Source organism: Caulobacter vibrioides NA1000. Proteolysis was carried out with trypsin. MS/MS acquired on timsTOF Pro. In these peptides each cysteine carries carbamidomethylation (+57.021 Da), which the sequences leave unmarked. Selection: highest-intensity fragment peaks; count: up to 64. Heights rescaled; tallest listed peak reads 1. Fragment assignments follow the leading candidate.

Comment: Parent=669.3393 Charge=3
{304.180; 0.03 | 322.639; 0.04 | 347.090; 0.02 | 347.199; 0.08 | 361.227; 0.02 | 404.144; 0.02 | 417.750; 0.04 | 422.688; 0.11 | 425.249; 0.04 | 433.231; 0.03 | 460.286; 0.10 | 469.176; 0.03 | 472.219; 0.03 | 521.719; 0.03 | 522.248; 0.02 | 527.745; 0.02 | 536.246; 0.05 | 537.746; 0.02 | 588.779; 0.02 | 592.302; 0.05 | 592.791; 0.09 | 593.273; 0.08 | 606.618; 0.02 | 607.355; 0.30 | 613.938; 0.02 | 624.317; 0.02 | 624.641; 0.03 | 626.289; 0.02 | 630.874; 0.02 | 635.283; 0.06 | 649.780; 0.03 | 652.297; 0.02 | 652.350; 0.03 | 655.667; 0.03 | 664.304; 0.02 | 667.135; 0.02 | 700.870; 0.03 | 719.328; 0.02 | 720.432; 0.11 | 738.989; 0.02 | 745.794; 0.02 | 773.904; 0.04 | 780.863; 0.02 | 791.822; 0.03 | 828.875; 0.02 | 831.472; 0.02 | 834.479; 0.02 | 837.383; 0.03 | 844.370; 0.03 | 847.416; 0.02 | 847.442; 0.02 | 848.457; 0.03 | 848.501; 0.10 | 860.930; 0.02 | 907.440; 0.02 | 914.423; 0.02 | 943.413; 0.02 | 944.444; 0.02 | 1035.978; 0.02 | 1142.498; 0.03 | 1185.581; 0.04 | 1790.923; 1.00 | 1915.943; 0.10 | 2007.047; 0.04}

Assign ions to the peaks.
304.180 = y5^2; 347.199 = y3; 460.286 = y4; 521.719 = b9-17^2; 607.355 = y5; 635.283 = b11-17^2; 720.432 = y6; 773.904 = y13^2; 831.472 = y7-17; 847.442 = y14^2; 848.501 = y7; 907.440 = b16-18^2; 1790.923 = y15

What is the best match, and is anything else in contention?
TNPFFDHAEVQLFLATR
Probability correct: 99%

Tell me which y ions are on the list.
y3, y4, y5, y6, y7, y13, y14 and y15.

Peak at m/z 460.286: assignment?
The peak at m/z 460.286 belongs to y4, i.e. the last 4 residues (LATR), charge 1+.

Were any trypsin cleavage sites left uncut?
Count: 0.